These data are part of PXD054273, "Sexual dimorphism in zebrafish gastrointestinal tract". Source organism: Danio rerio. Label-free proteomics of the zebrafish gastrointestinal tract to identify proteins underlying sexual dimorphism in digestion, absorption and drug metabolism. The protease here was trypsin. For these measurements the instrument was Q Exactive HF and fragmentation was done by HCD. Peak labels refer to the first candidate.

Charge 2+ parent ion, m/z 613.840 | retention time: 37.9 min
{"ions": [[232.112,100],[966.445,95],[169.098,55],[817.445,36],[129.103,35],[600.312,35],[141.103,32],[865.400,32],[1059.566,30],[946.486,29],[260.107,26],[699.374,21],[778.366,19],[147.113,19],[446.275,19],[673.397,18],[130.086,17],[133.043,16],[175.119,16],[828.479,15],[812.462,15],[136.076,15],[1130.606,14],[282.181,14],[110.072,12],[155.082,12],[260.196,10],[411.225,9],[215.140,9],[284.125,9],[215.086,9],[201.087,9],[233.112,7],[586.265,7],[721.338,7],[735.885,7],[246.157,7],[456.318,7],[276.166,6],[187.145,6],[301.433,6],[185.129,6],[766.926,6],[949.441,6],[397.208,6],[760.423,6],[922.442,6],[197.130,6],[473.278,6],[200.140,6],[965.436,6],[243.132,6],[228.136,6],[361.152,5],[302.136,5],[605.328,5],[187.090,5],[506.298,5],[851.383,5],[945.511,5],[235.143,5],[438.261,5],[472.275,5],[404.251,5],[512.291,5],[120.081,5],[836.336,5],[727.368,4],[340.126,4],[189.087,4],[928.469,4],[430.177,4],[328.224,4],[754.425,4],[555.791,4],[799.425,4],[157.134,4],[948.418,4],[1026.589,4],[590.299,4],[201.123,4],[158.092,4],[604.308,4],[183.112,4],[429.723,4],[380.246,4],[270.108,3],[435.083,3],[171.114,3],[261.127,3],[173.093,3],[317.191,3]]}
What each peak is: y1 +R (175.119), y2 +A (246.157), y3 +A (317.191), y6 +PAD (600.312), y7 +V (699.374), y8 +L (812.462), y10 +TL (1026.589), b2 +AE (201.087), b3 +T (302.136), y1-NH3 (158.092), b3-H2O (284.125), b4-H2O (397.208), a2 (173.093), precursor-NH3++ (605.328)
Best hit: AETLLVPADAAR (prob. 90%)
Modifications: none
Elemental formula: C53H91N15O18
Intensity explained: 13%
Bond coverage: 8 of 11
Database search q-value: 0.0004
Protein match: Synaptogyrin (syngr2a, A1L1F7)
Organism: Danio rerio
Order not fixed by the main ion series: A1-E2, P7-D9